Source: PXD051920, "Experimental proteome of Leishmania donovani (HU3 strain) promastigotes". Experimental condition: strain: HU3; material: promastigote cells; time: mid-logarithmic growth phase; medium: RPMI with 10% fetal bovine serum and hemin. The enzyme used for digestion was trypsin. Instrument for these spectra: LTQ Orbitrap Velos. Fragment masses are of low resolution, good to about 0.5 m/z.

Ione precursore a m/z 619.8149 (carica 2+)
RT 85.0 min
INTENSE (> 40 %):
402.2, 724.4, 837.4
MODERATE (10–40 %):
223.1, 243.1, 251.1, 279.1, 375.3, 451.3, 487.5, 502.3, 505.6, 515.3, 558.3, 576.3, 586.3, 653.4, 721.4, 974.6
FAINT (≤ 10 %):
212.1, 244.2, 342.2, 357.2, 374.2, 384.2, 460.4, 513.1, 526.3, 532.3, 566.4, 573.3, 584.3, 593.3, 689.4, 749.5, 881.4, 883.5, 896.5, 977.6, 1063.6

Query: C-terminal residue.
Arginine (R)

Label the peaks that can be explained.
724.4 y6, 837.4 y7, 402.2 b3, 451.3 y3, 515.3 b4, 653.4 y5, 974.6 y8, 558.3 a5, 586.3 b5, 566.4 y4, 384.2 b3-H2O, 374.2 a3

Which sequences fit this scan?
#1 TYHIASDYLR (99%)

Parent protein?
NTF2 domain-containing protein (LdCL_210009700, A0A3Q8IBY3), residues 128 to 137 (shared; other genes: 4).

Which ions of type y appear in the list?
y3, y4, y5, y6, y7 and y8.